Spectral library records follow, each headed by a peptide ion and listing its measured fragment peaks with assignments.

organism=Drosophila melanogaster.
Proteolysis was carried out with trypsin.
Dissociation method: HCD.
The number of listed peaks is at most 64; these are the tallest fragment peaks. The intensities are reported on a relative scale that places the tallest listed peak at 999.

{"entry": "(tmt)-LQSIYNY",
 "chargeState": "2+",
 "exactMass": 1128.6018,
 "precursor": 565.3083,
 "masses": [106.104,107.050,119.049,120.081,120.724,123.044,136.076,138.584,138.587,147.044,160.727,165.055,171.113,176.160,181.069,182.081,184.097,188.160,199.108,201.123,205.098,207.113,216.066,230.170,230.177,233.092,235.093,237.087,245.077,247.129,248.181,248.187,249.098,250.118,262.071,267.109,273.212,278.114,287.192,296.124,301.207,301.972,315.259,318.128,338.146,339.150,343.254,360.281,372.281,376.275,400.276,414.292,443.318,471.313,527.375,530.350,540.335,547.297,558.345,584.397,643.434,653.419,657.449,671.429],
 "heights": [49,35,117,86,37,33,999,34,38,51,40,118,53,45,145,62,63,49,43,32,31,55,114,540,79,65,33,90,31,39,41,437,58,35,88,104,58,32,31,35,109,58,131,53,59,76,307,45,41,102,111,60,66,580,35,246,216,84,517,110,105,40,41,47],
 "annotation": ["","","","","","","imm(Y)","","","","","","","","","y1","","","","int SI","","","","intact tag","","","","","","","","","","","","","","y2-H2O","","y2","","","a1","","","","b1","","","","","","a2","b2","","a3","b3-H2O","","b3","","a4","b4-H2O","","b4"]}
Confidence: 95%

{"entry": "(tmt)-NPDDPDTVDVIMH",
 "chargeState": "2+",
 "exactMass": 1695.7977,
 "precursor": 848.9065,
 "masses": [106.103,110.072,110.074,111.830,120.721,136.076,138.583,143.118,156.077,159.092,160.724,173.129,175.119,183.438,185.092,187.108,188.159,188.627,199.807,201.123,211.815,211.826,211.832,211.837,213.087,215.103,217.082,222.416,230.170,230.176,241.112,252.080,269.107,279.523,286.139,287.117,296.124,301.985,314.134,316.150,316.218,328.114,344.212,385.207,411.151,441.266,448.977,474.054,476.026,490.449,510.220,528.229,556.294,599.335,626.383,671.320,719.827,883.401,966.438,984.447,1003.904,1198.545,1220.946,1375.141],
 "heights": [37,643,47,28,52,34,38,117,999,28,40,46,65,28,43,29,29,29,30,57,90,102,180,55,179,32,46,30,400,45,38,30,127,29,46,136,89,51,55,48,81,85,245,36,41,28,28,31,29,32,46,86,200,46,28,718,30,152,35,74,28,126,28,30],
 "annotation": ["","imm(H)","","","","","","","y1","","","int TV-CO","","","int PD-CO","int VD-CO","","","","int TV","","","","","int PD","int VD","int DT","","intact tag","","","","y2-H2O","","","y2","int PDT-H2O","","int PDT","int DTV","a1","int PDD","b1","","","b2","","","","","","int PDTVD","b3","","","b4","","b6","b7-H2O","b7","","b9","",""]}
Confidence: 99%

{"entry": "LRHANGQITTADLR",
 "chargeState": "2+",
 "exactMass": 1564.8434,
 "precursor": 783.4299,
 "masses": [110.072,112.087,115.087,136.076,138.067,156.077,156.114,158.093,173.150,175.119,185.104,201.124,209.104,212.104,227.860,230.171,240.098,253.166,270.193,271.177,277.142,288.204,300.132,305.137,311.171,368.194,375.213,376.173,386.204,387.251,389.210,390.227,445.753,461.264,508.227,611.329,649.357,676.365,731.996,749.419,760.387,774.420,777.413,862.503,873.473,890.499,960.531,974.526,1009.475,1064.595,1067.526,1071.546,1088.574,1135.636,1159.611,1163.625,1165.588,1181.645,1206.670,1234.626,1261.632,1278.536,1278.658,1296.671],
 "heights": [277,51,55,36,28,43,58,74,32,310,26,24,78,77,57,236,78,237,96,65,24,999,26,41,34,32,30,24,41,25,61,39,26,37,31,45,32,42,24,33,42,33,71,57,41,32,31,56,26,39,25,27,114,38,128,34,30,27,142,24,39,30,389,83],
 "annotation": ["imm(H)","imm(R-NH3)","","","","","","y1-NH3","","y1","","","int HA","","","","","b2-NH3","b2","y2-NH3","","y2","int NGQ","","","","","","y3-NH3","","b7++","b3-NH3","b8++","b4-NH3","","","b6","y6","","a7","b7-NH3","precursor-H2O++","b7","a8","b8-NH3","b8","","y9","","","","y10-NH3","y10","a11","y11","b11","","","","","b12-NH3","","b12","y12"]}
Confidence: 99%

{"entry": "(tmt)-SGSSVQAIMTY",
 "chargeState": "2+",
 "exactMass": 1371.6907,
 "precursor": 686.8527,
 "masses": [101.071,104.053,112.076,120.736,136.076,138.599,155.082,157.134,158.092,160.079,165.055,169.134,172.108,175.119,176.160,182.081,188.160,200.103,202.119,205.101,217.137,228.134,230.170,230.176,233.096,237.123,263.066,265.118,265.150,274.187,283.129,293.113,310.185,315.176,315.259,317.202,324.182,343.254,374.224,396.159,429.302,433.261,443.245,447.313,457.297,461.255,514.319,518.278,520.293,530.277,530.350,548.288,558.345,575.372,601.350,619.362,629.347,647.357,648.388,664.383,747.420,775.415,818.459,846.453],
 "heights": [206,119,44,25,157,31,31,27,39,208,88,45,55,57,42,222,32,54,70,83,41,52,561,29,97,57,133,56,26,84,141,65,30,26,116,36,40,144,57,30,32,56,32,34,184,175,38,41,192,338,146,999,39,51,39,306,71,836,33,144,164,841,100,374],
 "annotation": ["imm(Q)","imm(M)","","","imm(Y)","","","","","","","","int QA-CO","","","y1","","int QA","","int MT-CO","","int VQ","intact tag","","int MT","","","y2-H2O","","","y2","","","","","b1","","","b2","y3-H2O","","a3","b3-H2O","","","b3","","","a4","b4-H2O","","b4","","","","a5","b5-H2O","b5","","","a6","b6","a7","b7"]}
Confidence: 99%

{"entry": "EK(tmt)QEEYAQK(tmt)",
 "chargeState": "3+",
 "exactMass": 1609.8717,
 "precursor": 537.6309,
 "masses": [110.072,136.076,173.150,195.077,195.113,202.087,205.098,207.113,213.087,230.171,241.082,242.148,243.666,244.158,247.108,252.671,256.146,259.093,263.166,265.119,285.677,290.669,299.182,299.674,308.188,331.219,341.193,350.199,358.230,358.711,359.214,367.208,372.709,376.241,376.276,385.717,414.720,423.234,428.717,431.730,437.230,486.326,487.247,487.309,495.759,496.251,504.336,504.765,553.319,558.346,570.347,575.373,587.373,597.358,598.342,615.368,680.338,716.417,726.400,738.436,744.411,845.459,867.479,873.454],
 "heights": [134,993,67,70,181,78,57,99,56,636,184,88,99,107,112,106,69,74,95,94,70,133,243,104,121,149,75,98,61,105,624,83,125,439,953,65,99,91,54,111,88,97,67,850,97,135,943,172,62,119,74,999,67,71,195,349,107,64,85,406,226,108,89,157],
 "annotation": ["","imm(Y)","","","","","","","","intact tag","int EE-H2O","","","b2++","","y2++","","int EE","","","","","b3-H2O++","b3-NH3++","b3++","","","","","","","","b4++","","y1","","","","b5-NH3++","","b5++","y2-H2O","","b2","","","y2","","","y3-NH3","","y3","a3","b3-H2O","b3-NH3","b3","","a4","b4-H2O","y4","b4","a5","y5","b5"]}
Confidence: 99%

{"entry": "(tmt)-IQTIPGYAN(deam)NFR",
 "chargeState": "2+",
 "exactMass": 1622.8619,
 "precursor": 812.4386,
 "masses": [110.072,112.087,115.087,116.071,120.081,136.076,147.113,155.082,158.093,173.150,175.119,186.154,188.160,190.098,211.145,212.104,217.137,227.856,230.078,230.114,230.171,234.124,244.166,305.162,315.260,318.146,322.188,325.188,343.255,376.276,389.182,419.205,436.231,443.319,462.212,471.314,504.210,505.253,528.336,533.249,534.232,544.367,551.259,554.351,572.362,641.421,642.403,657.452,667.435,685.446,839.526,879.401,922.407,939.434,1002.587,1052.513,1153.566,1264.604,1281.625,1394.707,1451.725,1465.749,1468.758,1469.753],
 "heights": [188,55,56,38,171,193,63,74,88,59,386,41,48,38,46,58,45,40,51,43,895,96,71,88,245,83,64,42,298,74,62,156,999,63,49,343,107,86,94,68,66,163,221,106,521,45,54,112,72,264,79,53,67,320,47,48,80,55,96,39,42,90,96,121],
 "annotation": ["","imm(R-NH3)","","","imm(F)","imm(Y)","","int PG","y1-NH3","","y1","","","","int IP","int QT-H2O","","","int N(deam)N","int QT","intact tag","","","y2-NH3","a1","int PGY","y2","","b1","","int PGYA","y3-NH3","y3","a2","","b2","int PGYAN(deam)","","","y4-H2O","y4-NH3","a3","y4","b3-H2O","b3","","","a4","b4-H2O","b4","b6","","y8-NH3","y8","b7","y9","y10","y11-NH3","y11","","","","",""]}
Confidence: 99%